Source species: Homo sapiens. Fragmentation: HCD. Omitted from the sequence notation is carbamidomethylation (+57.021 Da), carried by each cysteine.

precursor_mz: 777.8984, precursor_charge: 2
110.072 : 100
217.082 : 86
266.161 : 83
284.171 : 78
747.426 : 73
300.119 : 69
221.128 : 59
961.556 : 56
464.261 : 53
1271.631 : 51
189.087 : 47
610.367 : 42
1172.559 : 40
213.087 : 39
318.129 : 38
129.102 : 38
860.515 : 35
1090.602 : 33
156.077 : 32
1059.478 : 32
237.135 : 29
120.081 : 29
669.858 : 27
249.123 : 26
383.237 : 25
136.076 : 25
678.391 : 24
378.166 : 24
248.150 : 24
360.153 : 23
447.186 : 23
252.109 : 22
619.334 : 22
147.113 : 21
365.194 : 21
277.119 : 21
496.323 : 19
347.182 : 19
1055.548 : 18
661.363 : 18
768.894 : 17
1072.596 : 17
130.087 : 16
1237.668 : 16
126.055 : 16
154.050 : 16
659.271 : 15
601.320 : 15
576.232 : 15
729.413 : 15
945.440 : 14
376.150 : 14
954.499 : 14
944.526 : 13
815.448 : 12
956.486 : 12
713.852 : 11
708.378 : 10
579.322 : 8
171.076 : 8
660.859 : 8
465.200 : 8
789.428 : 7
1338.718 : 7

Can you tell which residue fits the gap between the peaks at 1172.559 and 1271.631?
A residue mass of 99.068, that of valine (V), matches the observed gap of 99.072.

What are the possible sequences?
SETFETLHNLVHK
Conf.: very strong
Close rivals: none

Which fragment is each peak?
147.11 y1, 284.17 y2, 383.24 y3, 496.32 y4, 610.37 y5, 747.43 y6, 860.52 y7, 961.56 y8, 1090.60 y9, 1237.67 y10, 619.33 y10^2, 1338.72 y11, 669.86 y11^2, 217.08 b2, 318.13 b3, 465.20 b4, 945.44 b8, 1059.48 b9, 1172.56 b10, 1271.63 b11, 129.10 y1-H2O, 130.09 y1-NH3, 266.16 y2-H2O, 944.53 y8-NH3, 1072.60 y9-H2O, 660.86 y11-H2O^2, 300.12 b3-H2O, 447.19 b4-H2O, 576.23 b5-H2O, 189.09 a2, 768.89 parent-H2O^2, 221.13 internal-TF-CO, 237.14 internal-VH, 249.12 internal-TF, 252.11 internal-HN, 277.12 internal-FE, 360.15 internal-ETF-H2O, 365.19 internal-LHN, 378.17 internal-ETF, 464.26 internal-HNLV, 110.07 immonium H, 120.08 immonium F

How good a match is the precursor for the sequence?
m/z calculated: 777.8992. Resulting error: -1.0 ppm.

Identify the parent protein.
Protein canopy homolog 3 (CNPY3, Q9BT09), residues 127 to 139.

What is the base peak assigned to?
m/z 110.072 = immonium H; the immonium ion of histidine.

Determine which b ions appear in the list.
b2, b3, b4, b8, b9, b10 and b11.